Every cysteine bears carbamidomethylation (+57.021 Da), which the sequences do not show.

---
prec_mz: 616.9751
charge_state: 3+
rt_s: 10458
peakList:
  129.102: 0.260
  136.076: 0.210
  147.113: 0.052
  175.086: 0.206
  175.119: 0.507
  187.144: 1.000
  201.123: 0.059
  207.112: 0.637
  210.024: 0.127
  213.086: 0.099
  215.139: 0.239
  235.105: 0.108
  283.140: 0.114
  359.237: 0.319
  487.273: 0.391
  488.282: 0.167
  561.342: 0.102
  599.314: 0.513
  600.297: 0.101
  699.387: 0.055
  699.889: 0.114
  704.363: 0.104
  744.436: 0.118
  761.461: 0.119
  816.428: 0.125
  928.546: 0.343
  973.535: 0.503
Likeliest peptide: SFQGSSPANPDSIMAIVK 0.90
PTMs: none
Theoretical neutral mass: 1847.9087 Da
Mass error: -2.9 ppm
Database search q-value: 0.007
Protein match: Periplasmic beta-glucosidase (bglX, Q88N13)
Organism: Pseudomonas putida
Order not fixed by the main ion series: S1-F2, Q3-N9, P10-D11, S12-I13, M14-V17
Peaks accounted for: {"129.102": "y1-H2O", "147.113": "y1", "207.112": "a2", "235.105": "b2", "283.140": "int. PAN", "487.273": "y9++", "561.342": "y5", "744.436": "y7-NH3", "761.461": "y7", "973.535": "y9"}

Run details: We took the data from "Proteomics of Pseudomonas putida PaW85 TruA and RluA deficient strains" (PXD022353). The biological material was derived from Pseudomonas putida KT2440. Experimental condition: strain: PaW85 (KT2440 isogenic); material: whole cells; genotype: wild type; medium: M9 glucose + casamino acids; time: mid-log phase. The proteins had been digested by trypsin. Which instrument? LTQ Orbitrap XL.